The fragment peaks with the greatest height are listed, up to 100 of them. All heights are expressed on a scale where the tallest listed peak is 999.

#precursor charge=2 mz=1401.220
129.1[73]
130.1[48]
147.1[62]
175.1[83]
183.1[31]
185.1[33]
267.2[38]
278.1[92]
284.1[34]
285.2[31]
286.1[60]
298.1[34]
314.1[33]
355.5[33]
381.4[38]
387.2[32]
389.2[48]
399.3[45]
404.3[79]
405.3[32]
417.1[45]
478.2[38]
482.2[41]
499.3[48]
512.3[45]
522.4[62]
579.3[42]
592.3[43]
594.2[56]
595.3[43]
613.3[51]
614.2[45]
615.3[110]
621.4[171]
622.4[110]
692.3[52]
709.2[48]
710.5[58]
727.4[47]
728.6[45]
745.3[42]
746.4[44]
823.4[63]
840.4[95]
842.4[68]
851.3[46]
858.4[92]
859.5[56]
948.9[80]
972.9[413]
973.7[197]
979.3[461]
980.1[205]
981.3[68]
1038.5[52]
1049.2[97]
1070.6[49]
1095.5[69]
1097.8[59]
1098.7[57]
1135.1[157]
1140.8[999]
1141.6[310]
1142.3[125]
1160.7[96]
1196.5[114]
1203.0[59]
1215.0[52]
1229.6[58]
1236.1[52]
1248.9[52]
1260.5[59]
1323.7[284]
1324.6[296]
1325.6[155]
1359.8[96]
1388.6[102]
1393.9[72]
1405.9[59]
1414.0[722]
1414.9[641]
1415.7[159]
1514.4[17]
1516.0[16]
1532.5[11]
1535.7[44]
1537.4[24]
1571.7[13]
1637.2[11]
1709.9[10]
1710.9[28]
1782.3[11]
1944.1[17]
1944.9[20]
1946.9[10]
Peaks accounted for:
mz,ion
175.1,y1 +R
615.3,y5
1323.7,y13
1535.7,y15 +LV
1944.1,y19
972.9,y19++
284.1,b3 +GII
399.3,b4 +D
512.3,b5 +L
613.3,b6 +T
727.4,b7 +N
858.4,b8 +M
404.3,y3-NH3
381.4,b4-H2O
710.5,b7-NH3
840.4,b8-H2O
859.5,b8 iso1
1324.6,y13 iso1
Proposed peptides:
* GIIDLTNMPPTILVPHAGGTSTPPMDR, probability 0.90
Modified residues: none
Formula: C122H201N33O38S2
Intensity explained: 20%
Cleavages seen: 10 of 26
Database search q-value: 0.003
Order not shown by the fragments: G1-I3, P9-I12, L13-V14, P15-T22, P23-D26

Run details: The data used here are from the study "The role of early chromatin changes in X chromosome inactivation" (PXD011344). Organism(s): Mus musculus. Sample details: strain: TX1072 female embryonic stem cell line or derived clone; material: embryonic stem cell nuclear extract; extract: anti-FLAG immunoprecipitation, on-bead digest. The protease used was trypsin. Acquired on Orbitrap Fusion with HCD. Expect fragment mass errors of up to 0.5 m/z.